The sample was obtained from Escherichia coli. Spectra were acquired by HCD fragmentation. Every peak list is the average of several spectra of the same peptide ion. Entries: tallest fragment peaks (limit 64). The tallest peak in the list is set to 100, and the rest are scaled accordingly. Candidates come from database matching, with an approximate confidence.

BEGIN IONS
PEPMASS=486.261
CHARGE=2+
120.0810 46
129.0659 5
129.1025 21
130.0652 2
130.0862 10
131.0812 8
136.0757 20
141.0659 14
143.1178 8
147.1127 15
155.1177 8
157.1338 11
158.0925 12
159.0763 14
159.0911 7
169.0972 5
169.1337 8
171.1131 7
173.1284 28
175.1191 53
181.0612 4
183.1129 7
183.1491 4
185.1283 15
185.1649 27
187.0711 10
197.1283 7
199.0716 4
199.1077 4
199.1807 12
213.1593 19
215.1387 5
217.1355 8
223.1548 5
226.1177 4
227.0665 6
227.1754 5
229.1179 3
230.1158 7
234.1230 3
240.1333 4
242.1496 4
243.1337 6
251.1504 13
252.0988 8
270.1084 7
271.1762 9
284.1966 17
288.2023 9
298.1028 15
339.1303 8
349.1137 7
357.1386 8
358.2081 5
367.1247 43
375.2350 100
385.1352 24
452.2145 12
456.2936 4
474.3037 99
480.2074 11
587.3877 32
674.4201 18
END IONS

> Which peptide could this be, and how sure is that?
Q[Gln->pyro-Glu]DASLVSIR (0.99)

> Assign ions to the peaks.
131.08 int. AS-CO, 141.07 int. AS-H2O, 158.09 y1-NH3, 159.08 int. AS, 175.12 y1, 185.16 int. LV-CO, 187.07 int. DA, 199.07 a2, 213.16 int. LV, 227.07 b2, 270.11 a3, 271.18 y2-NH3, 288.20 y2, 298.10 b3, 357.14 a4, 358.21 y3-NH3, 367.12 b4-H2O, 375.24 y3, 385.14 b4, 456.29 y4-H2O, 474.30 y4, 480.21 b5-H2O, 587.39 y5, 674.42 y6